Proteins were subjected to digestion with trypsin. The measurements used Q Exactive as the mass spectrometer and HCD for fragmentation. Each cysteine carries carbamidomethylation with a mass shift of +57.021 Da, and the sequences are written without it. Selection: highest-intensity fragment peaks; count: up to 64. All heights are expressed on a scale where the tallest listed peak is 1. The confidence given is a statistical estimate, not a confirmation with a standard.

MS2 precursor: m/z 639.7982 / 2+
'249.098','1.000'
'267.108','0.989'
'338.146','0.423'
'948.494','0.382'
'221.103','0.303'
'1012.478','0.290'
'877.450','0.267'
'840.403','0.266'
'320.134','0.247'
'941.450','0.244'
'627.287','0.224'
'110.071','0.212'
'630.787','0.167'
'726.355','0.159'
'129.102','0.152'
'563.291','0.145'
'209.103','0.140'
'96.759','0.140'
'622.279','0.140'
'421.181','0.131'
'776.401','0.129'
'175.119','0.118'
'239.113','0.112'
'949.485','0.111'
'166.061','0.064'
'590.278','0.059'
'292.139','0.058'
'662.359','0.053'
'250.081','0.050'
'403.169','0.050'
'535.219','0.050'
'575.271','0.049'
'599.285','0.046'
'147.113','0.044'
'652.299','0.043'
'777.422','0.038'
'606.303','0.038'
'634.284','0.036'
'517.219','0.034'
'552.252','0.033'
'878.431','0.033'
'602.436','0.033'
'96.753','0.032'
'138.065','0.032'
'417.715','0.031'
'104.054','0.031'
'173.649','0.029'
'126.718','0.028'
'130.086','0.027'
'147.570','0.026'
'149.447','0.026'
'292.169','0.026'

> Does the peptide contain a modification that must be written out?
Yep: oxidation on M9.

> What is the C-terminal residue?
Arginine [R].

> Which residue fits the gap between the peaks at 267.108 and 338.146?
The step is 71.038; alanine (A) has residue mass 71.037 and matches it.

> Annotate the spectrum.
175.119: y1 +R
627.287: y5
726.355: y6 +V
840.403: y7 +N
941.450: y8 +T
1012.478: y9 +A
575.271: y10^2 +H
267.108: b2 +EH
338.146: b3 +A
652.299: b6 +TNV
552.252: y4-H2O
563.291: y5-CH4SO
662.359: y6-CH4SO
776.401: y7-CH4SO
877.450: y8-CH4SO
249.098: b2-H2O
320.134: b3-H2O
421.181: b4-H2O
535.219: b5-H2O
634.284: b6-H2O
239.113: a2
630.787: precursor-H2O^2
209.103: int(HA)
104.054: Imm-M
110.071: Imm-H

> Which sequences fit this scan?
EHATNVGTM[Oxidation]FR
Confidence: near certain